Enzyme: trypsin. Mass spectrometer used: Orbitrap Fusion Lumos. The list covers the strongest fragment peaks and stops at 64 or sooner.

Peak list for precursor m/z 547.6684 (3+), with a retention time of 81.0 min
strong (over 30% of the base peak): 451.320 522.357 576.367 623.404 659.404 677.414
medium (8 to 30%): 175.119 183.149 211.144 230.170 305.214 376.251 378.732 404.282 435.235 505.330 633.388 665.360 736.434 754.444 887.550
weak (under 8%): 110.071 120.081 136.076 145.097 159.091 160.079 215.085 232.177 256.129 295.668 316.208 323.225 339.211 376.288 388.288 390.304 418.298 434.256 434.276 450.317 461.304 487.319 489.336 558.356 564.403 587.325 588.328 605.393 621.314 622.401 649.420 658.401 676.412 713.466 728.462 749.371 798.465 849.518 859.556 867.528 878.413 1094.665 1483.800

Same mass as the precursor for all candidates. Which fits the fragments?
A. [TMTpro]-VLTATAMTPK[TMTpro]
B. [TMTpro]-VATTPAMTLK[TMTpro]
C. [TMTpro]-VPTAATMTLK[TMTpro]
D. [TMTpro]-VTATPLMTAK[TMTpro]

D. Count the b and y ions that match: 3 for A, 7 for B, 3 for C and 10 for D.

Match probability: 99%
Annotated peaks:
  451.32 y1+
  522.36 y2+
  623.40 y3+
  754.44 y4+
  867.53 y5+
  404.28 b1+
  505.33 b2+
  576.37 b3+
  677.41 b4+
  887.55 b6+
  605.39 y3-H2O+
  736.43 y4-H2O+
  849.52 y5-H2O+
  487.32 b2-H2O+
  558.36 b3-H2O+
  659.40 b4-H2O+
  376.29 a1+
  649.42 a4+
  859.56 a6+
  183.15 PL-CO internal
  211.14 PL internal
  305.21 tag ion
Probable second peptide in the scan: [TMTpro]-AMTGVEQWPYR (3+), giving y1+ 175.12, y3+ 435.24, y4+ 621.31, b4+ 665.36, y5+ 749.37, y6+ 878.41